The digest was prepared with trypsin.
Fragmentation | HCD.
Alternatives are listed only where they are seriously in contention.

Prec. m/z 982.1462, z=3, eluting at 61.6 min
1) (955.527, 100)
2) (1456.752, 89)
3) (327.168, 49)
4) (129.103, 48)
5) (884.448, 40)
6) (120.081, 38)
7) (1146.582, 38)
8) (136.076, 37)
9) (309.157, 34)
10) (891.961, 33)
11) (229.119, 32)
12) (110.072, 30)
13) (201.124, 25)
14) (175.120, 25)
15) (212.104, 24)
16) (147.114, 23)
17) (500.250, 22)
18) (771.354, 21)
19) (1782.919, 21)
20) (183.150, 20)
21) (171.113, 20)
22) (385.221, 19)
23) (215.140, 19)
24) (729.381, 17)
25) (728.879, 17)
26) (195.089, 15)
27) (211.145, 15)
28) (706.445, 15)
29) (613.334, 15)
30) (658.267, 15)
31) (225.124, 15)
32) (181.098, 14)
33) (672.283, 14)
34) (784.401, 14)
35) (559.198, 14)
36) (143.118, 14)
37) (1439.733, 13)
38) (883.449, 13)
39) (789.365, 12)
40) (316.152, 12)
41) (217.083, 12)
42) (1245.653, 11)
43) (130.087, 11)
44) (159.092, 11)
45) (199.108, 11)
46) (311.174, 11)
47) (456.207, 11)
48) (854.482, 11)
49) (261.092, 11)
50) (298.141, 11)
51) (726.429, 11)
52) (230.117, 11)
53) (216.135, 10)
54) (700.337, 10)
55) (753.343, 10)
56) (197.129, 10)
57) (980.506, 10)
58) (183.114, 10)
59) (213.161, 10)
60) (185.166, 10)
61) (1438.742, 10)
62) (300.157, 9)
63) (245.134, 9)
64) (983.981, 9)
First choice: IDSESGTVIMEPTQPNVYEQLIDHTK (confidence 99%)
PTMs: none
Elemental formula: C127H202N32O46S
Calculated mass: 2943.4172 Da
Precursor error: -0.1 ppm
Intensity explained: 68%
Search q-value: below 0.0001
Order taken from the database: I1-D2, E4-V8, I9-E11, P12-Q14, P15-N16, Y18-E19, Q20-L21, H24-T25
Annotated peaks:
110.072,immonium H
129.103,y1-H2O
130.087,y1-NH3
136.076,immonium Y
147.114,y1
171.113,int. PT-CO
181.098,int. PT-H2O
185.166,int. VI-CO
199.108,int. PT
201.124,a2
212.104,int. PN
213.161,int. VI
217.083,int. SE
229.119,b2
230.117,int. TQ
245.134,int. IM
261.092,int. ME
298.141,b3-H2O
309.157,int. PTQ-H2O
311.174,int. PNV
316.152,b3
327.168,int. PTQ
385.221,y3
500.250,y4
613.334,y5
672.283,b7-H2O
728.879,y12²⁺
729.381,y12²⁺+i
771.354,b8-H2O
784.401,y13-NH3²⁺
789.365,b8
854.482,y7
883.449,y15-NH3²⁺
884.448,b9-H2O
891.961,y15²⁺
1146.582,y9
1245.653,y10
1438.742,y12-H2O
1439.733,y12-NH3
1456.752,y12
1782.919,y15